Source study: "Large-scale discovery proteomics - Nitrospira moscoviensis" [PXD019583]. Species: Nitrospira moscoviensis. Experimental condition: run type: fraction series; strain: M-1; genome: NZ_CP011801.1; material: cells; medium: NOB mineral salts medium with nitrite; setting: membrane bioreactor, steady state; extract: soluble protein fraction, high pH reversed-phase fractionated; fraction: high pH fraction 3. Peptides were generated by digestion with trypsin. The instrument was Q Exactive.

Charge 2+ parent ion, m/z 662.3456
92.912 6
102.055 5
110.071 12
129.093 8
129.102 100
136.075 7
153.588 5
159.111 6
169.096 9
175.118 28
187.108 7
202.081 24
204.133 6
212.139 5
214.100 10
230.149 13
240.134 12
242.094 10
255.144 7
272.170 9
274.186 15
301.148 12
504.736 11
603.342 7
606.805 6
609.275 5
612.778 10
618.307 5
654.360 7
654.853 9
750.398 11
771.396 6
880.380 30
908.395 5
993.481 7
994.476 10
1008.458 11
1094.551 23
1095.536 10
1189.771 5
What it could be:
#1 TKTNEFTVEVR [confident]
PTMs: none
Molecular formula: C57H94N16O20
Share of listed intensity explained: 21%
Bond coverage: 5 of 10
Stretches of unproven order: T1-K2, N4-F6, T7-E9
Identified fragments: imm E = 102.055; y1 = 175.118; b2-H2O = 212.139; b2 = 230.149; y2 = 274.186; y5 = 603.342; y8 = 993.481; y9 = 1094.551